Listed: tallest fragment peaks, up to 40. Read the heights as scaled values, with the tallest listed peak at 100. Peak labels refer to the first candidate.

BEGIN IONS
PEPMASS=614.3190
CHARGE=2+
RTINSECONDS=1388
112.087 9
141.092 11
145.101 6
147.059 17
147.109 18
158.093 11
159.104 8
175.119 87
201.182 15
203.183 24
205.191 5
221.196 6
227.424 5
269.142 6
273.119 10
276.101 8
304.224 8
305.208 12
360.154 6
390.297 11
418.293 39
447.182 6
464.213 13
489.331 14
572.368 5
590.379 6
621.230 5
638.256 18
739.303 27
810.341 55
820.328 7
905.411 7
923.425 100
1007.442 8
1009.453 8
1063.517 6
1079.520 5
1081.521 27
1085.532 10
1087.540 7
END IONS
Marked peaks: 112.087 R-NH3 immonium; 158.093 y1-NH3; 175.119 y1; 273.119 y2-NH3; 276.101 TC(+71.04) internal; 360.154 y3-NH3; 390.297 a1; 418.293 b1; 447.182 y4-NH3; 464.213 y4; 489.331 b2; 572.368 b3-H2O; 590.379 b3; 621.230 y5-NH3; 638.256 y5; 739.303 y6; 810.341 y7
Proposed sequence: (+304.21)-LATC(+71.04)SSDR (fairly high)
Theoretical neutral mass: 1226.6232 Da; Mass error: +0.2 ppm; Share of listed intensity explained: 50%; Residues the ladder does not order: S5-D7

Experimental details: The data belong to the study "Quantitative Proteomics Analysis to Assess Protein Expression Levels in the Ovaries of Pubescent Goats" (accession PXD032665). organism=Capra hircus. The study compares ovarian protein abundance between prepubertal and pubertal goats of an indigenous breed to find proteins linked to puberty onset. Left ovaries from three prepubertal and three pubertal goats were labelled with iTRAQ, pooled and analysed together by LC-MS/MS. The sample: strain: Anhui white goat; material: ovary; itraq mix: prepubertal and pubertal ovaries. Cleavage enzyme: trypsin. Spectra from Q Exactive HF.